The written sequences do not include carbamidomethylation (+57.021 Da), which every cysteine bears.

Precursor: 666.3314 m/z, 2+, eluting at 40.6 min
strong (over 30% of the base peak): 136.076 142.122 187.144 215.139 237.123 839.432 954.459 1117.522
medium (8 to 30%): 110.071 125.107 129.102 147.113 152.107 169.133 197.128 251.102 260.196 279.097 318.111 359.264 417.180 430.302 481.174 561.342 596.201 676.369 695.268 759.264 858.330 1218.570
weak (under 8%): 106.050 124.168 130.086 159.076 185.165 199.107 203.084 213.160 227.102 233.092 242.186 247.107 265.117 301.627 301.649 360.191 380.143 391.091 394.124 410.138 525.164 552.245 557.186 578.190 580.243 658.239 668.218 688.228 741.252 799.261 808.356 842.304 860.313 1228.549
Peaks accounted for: 147.113 -> y1+, 260.196 -> y2+, 359.264 -> y3+, 430.302 -> y4+, 561.342 -> y5+, 676.369 -> y6+, 839.432 -> y7+, 954.459 -> y8+, 1117.522 -> y9+, 1218.570 -> y10+, 215.139 -> b2+, 129.102 -> y1-H2O+, 130.086 -> y1-NH3+, 242.186 -> y2-H2O+, 197.128 -> b2-H2O+, 360.191 -> b3-H2O+, 187.144 -> a2+, 185.165 -> int. VI-CO, 203.084 -> int. MA, 213.160 -> int. VI, 237.123 -> int. TY-CO, 247.107 -> int. TY-H2O, 251.102 -> int. YD-CO, 265.117 -> int. TY, 279.097 -> int. YD, 318.111 -> int. DMA, 380.143 -> int. TYD, 394.124 -> int. DYD, 410.138 -> int. YDM, 417.180 -> int. DMAV, 481.174 -> int. YDMA, 525.164 -> int. DYDM, 557.186 -> int. YDYD, 136.076 -> Y immonium
Interpretation: LTYDYDMAVIK
Estimated probability: 0.99
PTMs: none; Elemental formula: C61H94N12O19S; Calculated mass: 1330.6479 Da; Precursor error: +0.3 ppm; Organism: Xenopus laevis; Measured neutral mass: 1330.648 Da; Residues whose order the peaks leave open: none

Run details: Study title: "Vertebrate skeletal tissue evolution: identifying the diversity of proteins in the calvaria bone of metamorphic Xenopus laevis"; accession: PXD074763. The sample comes from Xenopus laevis. Sample details: material: calvaria bone (frontoparietal); time: stage NF60 (metamorphic tadpole). Digest: trypsin. Measured on Q Exactive HF-X (HCD).